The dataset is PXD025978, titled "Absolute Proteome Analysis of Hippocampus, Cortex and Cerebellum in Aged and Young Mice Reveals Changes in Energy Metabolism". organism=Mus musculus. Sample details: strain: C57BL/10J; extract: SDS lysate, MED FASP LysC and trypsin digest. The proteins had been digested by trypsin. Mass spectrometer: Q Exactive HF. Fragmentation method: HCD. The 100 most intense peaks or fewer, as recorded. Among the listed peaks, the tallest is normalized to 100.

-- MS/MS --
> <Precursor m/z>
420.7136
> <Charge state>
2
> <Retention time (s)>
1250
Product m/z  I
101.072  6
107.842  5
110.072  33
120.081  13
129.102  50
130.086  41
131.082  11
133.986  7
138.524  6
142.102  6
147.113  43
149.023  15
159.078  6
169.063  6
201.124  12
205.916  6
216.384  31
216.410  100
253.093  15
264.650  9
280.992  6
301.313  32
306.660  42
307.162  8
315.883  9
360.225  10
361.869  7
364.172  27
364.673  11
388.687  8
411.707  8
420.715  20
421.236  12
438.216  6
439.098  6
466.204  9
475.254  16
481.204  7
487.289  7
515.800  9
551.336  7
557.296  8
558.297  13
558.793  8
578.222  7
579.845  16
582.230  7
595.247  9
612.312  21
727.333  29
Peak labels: 147.113 is y1; 360.225 is y3; 475.254 is y4; 612.312 is y5; 306.660 is y5++; 727.333 is y6; 364.172 is y6++; 481.204 is b4; 595.247 is b5; 129.102 is y1-H2O; 130.086 is y1-NH3; 578.222 is b5-NH3; 201.124 is a2; 411.707 is precursor-H2O++; 420.715 is precursor++; 253.093 is int. DH; 466.204 is int. HDNV; 110.072 is imm. H; 307.162 is y5++ 13C; 364.673 is y6++ 13C
Putative IDs:
1) LDHDNVK (0.99)
Modified residues: none | Error: -1.3 ppm | Explained intensity: 52% | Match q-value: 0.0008 | Source protein: Ganglioside-induced differentiation-associated protein 1 (Gdap1, O88741) | Location: 197-203 | Protein's organism: Mus musculus | Measured neutral mass: 839.413 Da | Termini: one end was not made by the enzyme | Residues whose order the peaks leave open: none